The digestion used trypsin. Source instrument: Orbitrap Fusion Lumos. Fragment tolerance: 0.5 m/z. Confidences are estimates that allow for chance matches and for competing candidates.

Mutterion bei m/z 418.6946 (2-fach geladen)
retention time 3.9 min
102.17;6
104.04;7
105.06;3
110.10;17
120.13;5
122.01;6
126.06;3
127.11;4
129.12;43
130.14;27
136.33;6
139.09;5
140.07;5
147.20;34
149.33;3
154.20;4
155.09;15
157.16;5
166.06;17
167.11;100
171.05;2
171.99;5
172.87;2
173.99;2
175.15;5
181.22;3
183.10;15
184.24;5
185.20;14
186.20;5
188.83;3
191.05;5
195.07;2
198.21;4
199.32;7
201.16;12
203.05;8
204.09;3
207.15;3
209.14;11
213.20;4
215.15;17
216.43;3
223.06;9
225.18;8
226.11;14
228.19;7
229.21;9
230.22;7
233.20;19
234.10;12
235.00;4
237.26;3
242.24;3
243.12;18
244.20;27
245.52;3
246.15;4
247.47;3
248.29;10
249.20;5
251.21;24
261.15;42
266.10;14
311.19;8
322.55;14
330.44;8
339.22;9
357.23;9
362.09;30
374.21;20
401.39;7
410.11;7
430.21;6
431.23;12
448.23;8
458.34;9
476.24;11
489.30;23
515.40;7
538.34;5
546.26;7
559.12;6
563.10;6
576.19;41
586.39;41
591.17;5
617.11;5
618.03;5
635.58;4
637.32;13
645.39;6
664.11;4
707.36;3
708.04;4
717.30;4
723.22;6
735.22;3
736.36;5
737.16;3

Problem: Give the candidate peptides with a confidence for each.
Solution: EMSDLNK (confident)

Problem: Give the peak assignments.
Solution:
104.04	imm(M)
129.12	y1-H2O
147.20	y1
233.20	a2
243.12	b2-H2O or y2-H2O
261.15	y2
357.23	y3-NH3
374.21	y3
489.30	y4
576.19	b5 or y5
707.36	y6

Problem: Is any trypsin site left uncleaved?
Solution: Zero missed sites.

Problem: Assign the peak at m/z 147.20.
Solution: The peak at m/z 147.20 is y1: the last residue (K), charge 1+.

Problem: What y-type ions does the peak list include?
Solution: y1, y2, y3, y4 and y6.